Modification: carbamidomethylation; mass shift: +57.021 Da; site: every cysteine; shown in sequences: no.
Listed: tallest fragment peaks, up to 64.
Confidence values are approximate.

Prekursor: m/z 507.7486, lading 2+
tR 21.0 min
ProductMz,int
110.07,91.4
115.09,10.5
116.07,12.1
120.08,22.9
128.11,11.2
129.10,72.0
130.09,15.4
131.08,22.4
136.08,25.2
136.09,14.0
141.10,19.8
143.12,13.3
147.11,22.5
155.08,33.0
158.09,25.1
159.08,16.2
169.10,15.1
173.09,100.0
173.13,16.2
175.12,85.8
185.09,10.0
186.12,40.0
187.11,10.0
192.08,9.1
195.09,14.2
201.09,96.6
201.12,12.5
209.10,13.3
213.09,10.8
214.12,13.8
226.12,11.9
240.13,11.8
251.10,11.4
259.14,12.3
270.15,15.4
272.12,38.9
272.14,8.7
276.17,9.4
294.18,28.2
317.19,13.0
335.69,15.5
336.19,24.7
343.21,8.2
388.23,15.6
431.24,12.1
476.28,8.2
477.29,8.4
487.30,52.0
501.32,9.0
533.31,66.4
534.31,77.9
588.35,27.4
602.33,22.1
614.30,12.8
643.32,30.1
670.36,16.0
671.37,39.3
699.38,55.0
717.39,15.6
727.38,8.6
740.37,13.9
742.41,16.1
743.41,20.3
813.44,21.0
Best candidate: AEDPDGLAAR
Chance of being right: 0.99
Modified residues: none; Elemental formula: C41H67N13O17; Precursor error: +4.8 ppm; Protein match: KN motif and ankyrin repeat domain-containing protein 3 (Kank3, Q9Z1P7); Location: 268-277; Observed mass: 1013.483 Da; Order not fixed by the main ion series: A1-E2, G6-L7
Peak identities: 173.09 [a2+] | 201.09 [b2+] | 175.12 [y1+] | 699.38 [y7+] | 487.30 [y5+] | 158.09 [y1-NH3+] | 602.33 [y6+] | 317.19 [y3+]

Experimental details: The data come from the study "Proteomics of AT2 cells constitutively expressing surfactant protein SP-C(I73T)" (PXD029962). Sample species: Mus musculus. The sample: strain: C57BL/6J; material: isolated lung alveolar type 2 cells; genotype: wild type (WT/CreERT). The digesting enzyme was trypsin. Mass spectrometer Q Exactive HF, fragmentation HCD.